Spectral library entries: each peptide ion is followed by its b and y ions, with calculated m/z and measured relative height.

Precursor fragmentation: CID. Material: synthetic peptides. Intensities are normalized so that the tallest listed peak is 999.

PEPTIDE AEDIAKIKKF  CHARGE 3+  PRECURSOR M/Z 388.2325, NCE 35
[166.0863,10] y1+
[201.0870,90] b2+
[294.1812,10] y2+
[316.1139,20] b3+
[367.7498,40] y6++
[424.2918,60] y7++
[481.8053,999] y8++
[499.3057,20] b9++
[500.2351,20] b5+
[546.3266,150] y9++

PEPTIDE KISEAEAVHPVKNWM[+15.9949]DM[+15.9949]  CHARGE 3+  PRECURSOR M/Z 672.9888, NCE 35
[242.1863,13] b2+
[281.0802,39] y2+
[428.1156,26] y3+
[458.2609,13] b4+
[483.2562,237] b9++
[526.7306,302] y8++
[531.7825,26] b10++
[581.3168,105] b11++
[595.2601,105] y9++
[614.1949,26] y4+
[644.7943,39] y10++
[645.3643,237] b12++
[658.3406,79] b6+
[680.3129,39] y11++
[702.3857,13] b13++
[728.2379,39] y5+
[729.3777,39] b7+
[744.8342,26] y12++
[780.3527,131] y13++
[795.4254,26] b14++
[828.4462,263] b8+
[844.8740,53] y14++
[856.3328,355] y6+
[868.9431,118] b15++
[888.3900,999] y15++
[926.4565,145] b16++
[944.9320,697] y16++
[955.4012,26] y7+
[965.5051,197] b9+
[1052.4540,408] y8+
[1189.5128,53] y9+

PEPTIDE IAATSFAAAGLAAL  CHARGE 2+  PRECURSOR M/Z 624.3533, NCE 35
[203.1390,77] y2+
[256.1656,38] b3+
[274.1761,96] y3+
[357.2133,19] b4+
[387.2602,58] y4+
[444.2816,711] y5+
[515.3188,557] y6+
[586.3559,365] y7+
[591.3137,192] b6+
[657.3930,211] y8+
[662.3508,288] b7+
[733.3879,500] b8+
[804.4614,999] y9+
[861.4465,115] b10+
[891.4935,58] y10+
[974.5306,307] b11+
[992.5411,115] y11+
[1045.5676,346] b12+
[1116.6047,269] b13+

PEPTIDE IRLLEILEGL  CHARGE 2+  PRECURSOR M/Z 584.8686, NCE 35
[496.3606,230] b4+
[519.3213,110] b9++
[544.3341,130] y5+
[625.4032,420] b5+
[673.3767,90] y6+
[738.4872,839] b6+
[786.4608,10] y7+
[851.5713,769] b7+
[899.5448,40] y8+
[980.6139,999] b8+
[1037.6354,220] b9+
[1055.6459,10] y9+

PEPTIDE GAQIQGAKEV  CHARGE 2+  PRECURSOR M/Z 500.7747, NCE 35
[247.1288,80] y2+
[257.1244,200] b3+
[370.2085,190] b4+
[375.2238,250] y3+
[377.7140,30] b8++
[436.7455,90] y8++
[442.2352,999] b9++
[446.2609,30] y4+
[472.2640,20] y9++
[555.2885,40] b6+
[626.3256,240] b7+
[631.3409,190] y6+
[744.4250,110] y7+
[754.4206,250] b8+
[872.4836,70] y8+
[883.4632,230] b9+

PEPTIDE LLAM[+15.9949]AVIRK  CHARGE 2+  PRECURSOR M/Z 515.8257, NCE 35
[147.1128,10] y1+
[227.1754,260] b2+
[293.7054,30] y5++
[298.2125,110] b3+
[303.2139,180] y2+
[367.2231,110] y6++
[402.7416,999] y7++
[416.2980,280] y3+
[442.7729,150] b8++
[445.2479,90] b4+
[459.2837,430] y8++
[515.3664,10] y4+
[586.4035,320] y5+
[615.3535,120] b6+
[728.4375,120] b7+
[733.4389,190] y6+
[804.4760,539] y7+
[884.5386,140] b8+
[917.5601,20] y8+

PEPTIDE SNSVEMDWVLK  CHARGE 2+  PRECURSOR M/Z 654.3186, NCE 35
[202.0822,90] b2+
[260.1969,120] y2+
[289.1143,70] b3+
[359.2653,80] y3+
[388.1827,70] b4+
[517.2253,80] b5+
[545.3446,240] y4+
[553.7812,80] y9++
[610.8026,60] y10++
[660.3715,80] y5+
[763.2927,70] b7+
[791.4120,380] y6+
[920.4546,999] y7+
[949.3720,60] b8+
[1019.5230,240] y8+
[1048.4404,120] b9+
[1106.5551,400] y9+
[1161.5245,150] b10+

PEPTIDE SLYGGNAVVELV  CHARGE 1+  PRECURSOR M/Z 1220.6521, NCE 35
[558.3497,20] y5+
[592.2725,30] b6+
[629.3868,40] y6+
[663.3097,100] b7+
[743.4298,10] y7+
[762.3781,200] b8+
[800.4512,10] y8+
[857.4727,80] y9+
[861.4465,300] b9+
[990.4891,519] b10+
[1020.5360,140] y10+
[1103.5731,999] b11+

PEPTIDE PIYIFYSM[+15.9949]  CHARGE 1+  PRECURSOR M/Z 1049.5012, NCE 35
[374.2074,140] b3+
[416.1486,60] y3+
[487.2915,190] b4+
[563.2170,200] y4+
[634.3599,519] b5+
[676.3011,160] y5+
[797.4232,999] b6+
[839.3644,180] y6+
[884.4553,529] b7+

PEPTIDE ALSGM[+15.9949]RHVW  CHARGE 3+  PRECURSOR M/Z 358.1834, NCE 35
[185.1284,80] b2+
[401.1949,10] y6++
[434.7265,20] b8++
[444.7109,999] y7++
[501.2529,40] y8++

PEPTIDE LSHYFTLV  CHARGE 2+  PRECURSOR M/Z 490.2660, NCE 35
[201.1234,30] b2+
[231.1703,140] y2+
[251.1264,20] b4++
[332.2180,40] y3+
[338.1823,30] b3+
[375.1845,60] b6++
[431.7265,999] b7++
[433.7240,160] y7++
[479.2864,30] y4+
[501.2456,30] b4+
[642.3497,20] y5+
[648.3140,100] b5+
[749.3617,460] b6+
[862.4457,809] b7+
[866.4407,30] y7+

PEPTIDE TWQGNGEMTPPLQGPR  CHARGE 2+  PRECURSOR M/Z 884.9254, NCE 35
[329.1932,30] y3+
[457.2518,30] y4+
[570.3358,10] y5+
[587.2573,10] b5+
[667.3886,30] y6+
[741.3619,150] y14++
[764.4413,999] y7+
[773.3213,30] b7+
[865.4890,160] y8+
[904.3618,30] b8+
[996.5295,140] y9+
[1005.4095,230] b9+
[1125.5721,30] y10+
[1182.5936,60] y11+
[1296.6365,20] y12+
[1312.5990,30] b12+
[1353.6580,90] y13+
[1440.6576,60] b13+
[1481.7166,10] y14+

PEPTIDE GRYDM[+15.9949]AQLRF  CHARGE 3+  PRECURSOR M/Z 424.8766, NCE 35
[166.0863,130] y1+
[214.1299,30] b2+
[282.1686,110] y4++
[317.6872,140] y5++
[320.1314,410] b5++
[322.1874,190] y2+
[355.6500,589] b6++
[391.2049,40] y6++
[419.6793,20] b7++
[435.2714,999] y3+
[476.2213,160] b8++
[492.2201,60] b4+
[530.2501,10] y8++
[554.2719,500] b9++
[563.3300,639] y4+
[634.3671,200] y5+
[639.2555,160] b5+
[710.2927,90] b6+
[838.3512,20] b7+